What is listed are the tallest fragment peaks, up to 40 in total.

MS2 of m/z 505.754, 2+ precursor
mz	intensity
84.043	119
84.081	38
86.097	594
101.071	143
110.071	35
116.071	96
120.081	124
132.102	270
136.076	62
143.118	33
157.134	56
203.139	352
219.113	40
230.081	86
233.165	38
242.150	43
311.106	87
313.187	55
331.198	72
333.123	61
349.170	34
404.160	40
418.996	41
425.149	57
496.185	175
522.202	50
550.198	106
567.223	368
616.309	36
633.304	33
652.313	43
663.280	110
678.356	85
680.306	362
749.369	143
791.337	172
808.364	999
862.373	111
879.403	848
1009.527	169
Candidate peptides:
- YM[+15.9949]NAALQAL (confidence 99%)
Mods: oxidation on M2
Theoretical neutral mass: 1009.4903 Da
Intensity explained: 83%
Backbone bonds with an ion: 7 of 8
Fragment matches:
808.364  b7
879.403  b8
86.097  immonium L/I
567.223  b5
680.306  b6
203.139  y2
132.102  y1
496.185  b4
791.337  b7-17
101.071  immonium Q
84.043  immonium Q-17
862.373  b8-17
663.280  b6-17
550.198  b5-17
311.106  b2
331.198  y3
136.076  immonium Y
333.123  int(M[+15.9949]NA)
425.149  b3
313.187  y3-18
242.150  int(LQ)
652.313  a6
404.160  int(M[+15.9949]NAA)
616.309  b6-64

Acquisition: Species: Homo sapiens. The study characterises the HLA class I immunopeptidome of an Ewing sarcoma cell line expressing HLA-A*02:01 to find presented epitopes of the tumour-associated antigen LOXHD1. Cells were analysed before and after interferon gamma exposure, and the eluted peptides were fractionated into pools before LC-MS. Protease digestion: not performed. Instrument = Orbitrap Fusion.